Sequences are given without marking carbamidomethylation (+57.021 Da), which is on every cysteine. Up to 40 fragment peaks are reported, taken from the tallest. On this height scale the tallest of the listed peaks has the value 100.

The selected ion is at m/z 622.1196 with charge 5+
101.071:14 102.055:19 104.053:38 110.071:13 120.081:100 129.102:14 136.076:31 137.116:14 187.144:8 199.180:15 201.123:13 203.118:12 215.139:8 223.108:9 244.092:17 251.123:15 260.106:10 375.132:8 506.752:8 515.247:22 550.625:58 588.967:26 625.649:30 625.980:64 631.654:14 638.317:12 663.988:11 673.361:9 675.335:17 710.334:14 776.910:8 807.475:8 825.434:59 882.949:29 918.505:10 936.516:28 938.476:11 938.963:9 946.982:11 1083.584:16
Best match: ILAHLTGTEFMQDPDEEHLKKSSQVPR
How sure: 90%
Mods: none
Calculated monoisotopic mass: 3105.5553 Da
Precursor mass error: +2.0 ppm
Share of listed intensity explained: 65%
Neutral mass: 3105.562 Da
Stretches of unproven order: I1-T8, D15-K21, S22-R27
Fragment assignments:
101.071 14 immonium Q
102.055 19 immonium E
104.053 38 immonium M
110.071 13 immonium H
120.081 100 immonium F
129.102 14 none
136.076 31 none
137.116 14 none
187.144 8 int(LT-28)
199.180 15 a_2
201.123 13 none
203.118 12 none
215.139 8 int(LT)
223.108 9 none
244.092 17 int(QD)
251.123 15 none
260.106 10 int(MQ)
375.132 8 int(MQD)
506.752 8 none
515.247 22 none
550.625 58 y_14^3
588.967 26 y_15^3
625.649 30 none
625.980 64 none
631.654 14 y_16^3
638.317 12 none
663.988 11 none
673.361 9 y_6
675.335 17 y_17^3
710.334 14 none
776.910 8 y_13^2
807.475 8 b_8
825.434 59 y_14^2
882.949 29 y_15^2
918.505 10 b_9-18
936.516 28 b_9
938.476 11 none
938.963 9 none
946.982 11 y_16^2
1083.584 16 b_10

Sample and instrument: Sample from Homo sapiens. The sample: material: prostate tissue (FFPE radical prostatectomy); extract: whole cell protein extract, SAX fractionated; method: Super-SILAC spike-in reference, Q Exactive. Digest: trypsin. Fragmentation method: HCD.